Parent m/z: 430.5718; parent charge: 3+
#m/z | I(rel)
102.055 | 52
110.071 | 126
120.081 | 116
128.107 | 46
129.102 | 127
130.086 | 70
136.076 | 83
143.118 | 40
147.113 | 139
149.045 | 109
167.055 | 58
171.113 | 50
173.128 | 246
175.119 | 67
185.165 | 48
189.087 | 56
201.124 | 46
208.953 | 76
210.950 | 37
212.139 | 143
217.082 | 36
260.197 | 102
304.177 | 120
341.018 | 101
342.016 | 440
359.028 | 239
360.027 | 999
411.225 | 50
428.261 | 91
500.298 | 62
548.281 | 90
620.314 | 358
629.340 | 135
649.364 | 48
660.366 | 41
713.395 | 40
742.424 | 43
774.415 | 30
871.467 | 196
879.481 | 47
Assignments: 147.113 y(1) +K, 411.225 y(3) +YT, 548.281 y(4) +H, 304.177 b(2) +RF, 500.298 b(4) +PV, 629.340 b(5) +E, 742.424 b(6) +I, 879.481 b(7) +H, 129.102 y(1)-H2O, 130.086 y(1)-NH3, 871.467 y(7)-H2O, 102.055 E immonium, 110.071 H immonium, 120.081 F immonium, 136.076 Y immonium
Sequences that fit:
1) RFPVEIHYTK [very high]
Modifications: none
Molecular formula: C61H92N16O15
Matched intensity: 29%
Cleavages seen: 6 of 9
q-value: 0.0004
Precursor neutral mass: 1288.694 Da
Order not shown by the fragments: R1-F2, P3-V4, Y8-T9

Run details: The sample was sourced from Nicotiana benthamiana. Experimental condition: material: leaf nuclear fractions and isolated Cajal bodies; extract: fluorescence-activated sorted nuclei and particles, crosslink reversed; method: label-free, Orbitrap Exploris 480, top20 HCD; pooled peak list. Enzyme: trypsin. The software merged each recognised isotope cluster into one peak at charge 1.